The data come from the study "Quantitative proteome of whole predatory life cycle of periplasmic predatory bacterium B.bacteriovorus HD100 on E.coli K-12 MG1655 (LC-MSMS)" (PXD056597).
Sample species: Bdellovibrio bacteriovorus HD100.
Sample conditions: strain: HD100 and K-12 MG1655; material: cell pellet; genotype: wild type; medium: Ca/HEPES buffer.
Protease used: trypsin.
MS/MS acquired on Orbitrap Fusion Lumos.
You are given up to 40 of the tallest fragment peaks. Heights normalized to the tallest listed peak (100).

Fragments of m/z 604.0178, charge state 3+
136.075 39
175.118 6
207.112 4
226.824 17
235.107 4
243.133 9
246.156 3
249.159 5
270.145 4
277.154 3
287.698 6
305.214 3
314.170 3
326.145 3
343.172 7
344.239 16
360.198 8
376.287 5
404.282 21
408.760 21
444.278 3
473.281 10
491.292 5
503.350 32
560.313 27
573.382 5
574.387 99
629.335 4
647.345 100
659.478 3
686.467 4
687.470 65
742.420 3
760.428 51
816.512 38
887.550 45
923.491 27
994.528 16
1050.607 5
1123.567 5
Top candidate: (+304.21)-VVALEAYLSSLNAR
Probability: 0.99
Calculated mass: 1809.0321 Da | Matched intensity: 89% | Bonds covered: 13 of 13 | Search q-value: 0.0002 | Protein: Uncharacterized protein (Bd1797, Q6MM47) | Protein positions: 292-305 | Protein's organism: Bdellovibrio bacteriovorus | Observed mass: 1809.032 Da | Stretches of unproven order: none
Assigned peaks: Y immonium 136.075, y(1) 175.118, internal AY-28 207.112, internal AY 235.107, internal LE 243.133, y(2) 246.156, internal YL-28 249.159, internal YL 277.154, tag ion 305.214, internal ALE 314.170, y(3)-17 343.172, y(3) 360.198, a(1) 376.287, b(1) 404.282, y(4) 473.281, b(2) 503.350, y(5) 560.313, b(3) 574.387, y(6)-18 629.335, y(6) 647.345, a(4) 659.478, b(4) 687.470, y(7)-18 742.420, y(7) 760.428, b(5) 816.512, b(6) 887.550, y(8) 923.491, y(9) 994.528, b(7) 1050.607, y(10) 1123.567